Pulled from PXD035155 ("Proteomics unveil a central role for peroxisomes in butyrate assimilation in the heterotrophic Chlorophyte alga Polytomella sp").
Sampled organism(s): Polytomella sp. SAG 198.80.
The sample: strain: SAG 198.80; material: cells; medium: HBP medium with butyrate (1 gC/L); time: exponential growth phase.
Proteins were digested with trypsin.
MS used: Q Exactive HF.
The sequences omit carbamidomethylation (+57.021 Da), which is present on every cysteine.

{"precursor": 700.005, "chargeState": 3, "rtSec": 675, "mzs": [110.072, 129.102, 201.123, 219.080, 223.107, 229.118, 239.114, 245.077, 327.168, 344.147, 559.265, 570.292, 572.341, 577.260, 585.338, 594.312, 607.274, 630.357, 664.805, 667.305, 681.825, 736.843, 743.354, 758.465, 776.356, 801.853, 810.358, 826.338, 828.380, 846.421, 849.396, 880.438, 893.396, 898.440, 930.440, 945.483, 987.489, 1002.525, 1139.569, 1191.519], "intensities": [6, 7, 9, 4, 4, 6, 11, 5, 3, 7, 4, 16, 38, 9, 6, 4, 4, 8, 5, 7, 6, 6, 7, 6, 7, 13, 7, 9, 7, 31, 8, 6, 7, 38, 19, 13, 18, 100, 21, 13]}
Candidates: {"THTM[Oxidation]SGGTGIHGVSETGVTPR": "90%"}
Intensity explained: 50%; Protein match: Kinesin motor domain-containing protein (PPAR00522_LOCUS20136, A0A7S0VKL0); Position in protein: 113-133; Order taken from the database: T1-H2, T3-I10, S14-E15, T16-R21
Peak identities: {"Imm-H": 110.072, "int(VT)": 201.123, "b2": 239.114, "y11 2+": 570.292, "b12 2+": 577.260, "y6": 630.357, "b16-H2O 2+": 776.356, "y8": 846.421, "y19 2+": 930.440, "y9": 945.483, "y10": 1002.525, "y11": 1139.569}